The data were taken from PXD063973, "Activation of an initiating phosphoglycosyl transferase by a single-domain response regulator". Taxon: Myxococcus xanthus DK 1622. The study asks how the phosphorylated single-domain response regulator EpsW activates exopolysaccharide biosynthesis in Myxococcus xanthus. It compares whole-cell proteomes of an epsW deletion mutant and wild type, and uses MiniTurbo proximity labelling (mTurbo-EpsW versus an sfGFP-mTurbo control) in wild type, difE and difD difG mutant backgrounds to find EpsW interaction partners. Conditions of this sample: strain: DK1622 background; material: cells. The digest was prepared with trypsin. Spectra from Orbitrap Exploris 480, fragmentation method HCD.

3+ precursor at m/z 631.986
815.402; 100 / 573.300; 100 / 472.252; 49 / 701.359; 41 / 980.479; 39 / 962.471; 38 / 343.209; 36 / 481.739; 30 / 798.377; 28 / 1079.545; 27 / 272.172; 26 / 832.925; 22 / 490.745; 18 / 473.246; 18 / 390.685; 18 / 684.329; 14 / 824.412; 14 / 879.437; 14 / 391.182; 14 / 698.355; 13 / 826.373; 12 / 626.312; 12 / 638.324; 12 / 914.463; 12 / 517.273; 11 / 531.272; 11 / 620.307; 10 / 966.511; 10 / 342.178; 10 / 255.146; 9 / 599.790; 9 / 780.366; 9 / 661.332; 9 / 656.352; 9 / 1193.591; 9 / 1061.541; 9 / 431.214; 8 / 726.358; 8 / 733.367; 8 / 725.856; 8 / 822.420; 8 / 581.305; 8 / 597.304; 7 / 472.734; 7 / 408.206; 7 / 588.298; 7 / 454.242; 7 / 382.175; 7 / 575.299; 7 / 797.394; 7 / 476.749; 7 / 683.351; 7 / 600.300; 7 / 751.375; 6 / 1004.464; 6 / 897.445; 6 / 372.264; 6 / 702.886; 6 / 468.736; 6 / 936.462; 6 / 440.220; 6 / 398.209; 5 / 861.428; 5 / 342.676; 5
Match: TQLTHGPSGTVNQTEAPR
Probability correct: 0.99
Modifications: none; Calculated mass: 1892.9341 Da; Share of listed intensity explained: 77%; Backbone bonds with an ion: 12 of 17; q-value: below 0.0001; Protein: OsmC/Ohr family protein (MXAN_2740, Q1D8R6); Position in protein: 23-40; Species: Myxococcus xanthus; Neutral mass: 1892.936 Da
Peaks accounted for: 272.172 y2 | 343.209 y3 | 472.252 y4 | 573.300 y5 | 701.359 y6 | 815.402 y7 | 408.206 y7++ | 914.463 y8 | 725.856 y14++ | 832.925 y16++ | 581.305 b5 | 638.324 b6 | 879.437 b9 | 440.220 b9++ | 980.479 b10 | 490.745 b10++ | 1079.545 b11 | 1193.591 b12 | 597.304 b12++ | 661.332 b13++ | 255.146 y2-NH3 | 454.242 y4-H2O | 683.351 y6-H2O | 684.329 y6-NH3 | 342.178 y6-H2O++ | 797.394 y7-H2O | 798.377 y7-NH3 | 897.445 y8-NH3 | 824.412 y16-NH3++ | 861.428 b9-H2O | 431.214 b9-H2O++ | 962.471 b10-H2O | 481.739 b10-H2O++ | 1061.541 b11-H2O | 531.272 b11-H2O++ | 588.298 b12-H2O++ | 626.312 parent-NH3+++ | 726.358 y14++ isotope